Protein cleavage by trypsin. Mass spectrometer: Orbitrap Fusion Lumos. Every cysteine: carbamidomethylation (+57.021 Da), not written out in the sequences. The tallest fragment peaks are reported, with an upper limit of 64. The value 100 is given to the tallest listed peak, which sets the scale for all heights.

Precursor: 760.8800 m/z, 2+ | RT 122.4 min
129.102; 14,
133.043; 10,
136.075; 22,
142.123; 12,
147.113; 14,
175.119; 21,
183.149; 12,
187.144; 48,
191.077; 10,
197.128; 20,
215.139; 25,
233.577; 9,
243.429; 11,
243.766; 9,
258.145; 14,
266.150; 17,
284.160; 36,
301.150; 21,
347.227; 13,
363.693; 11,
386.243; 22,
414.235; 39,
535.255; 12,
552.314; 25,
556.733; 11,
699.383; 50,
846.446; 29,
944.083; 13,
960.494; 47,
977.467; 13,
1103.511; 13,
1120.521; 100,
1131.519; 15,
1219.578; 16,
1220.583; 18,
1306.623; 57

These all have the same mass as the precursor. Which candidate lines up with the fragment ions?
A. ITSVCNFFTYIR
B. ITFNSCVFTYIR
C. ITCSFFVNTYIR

A = ITSVCNFFTYIR.

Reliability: 0.99
What each peak is:
133.043	imm(C(cam))
136.075	imm(Y)
175.119	y1
187.144	a2
197.128	b2-H2O
215.139	b2
284.160	b3-H2O
552.314	y4
699.383	y5
846.446	y6
960.494	y7
1120.521	y8
1306.623	y10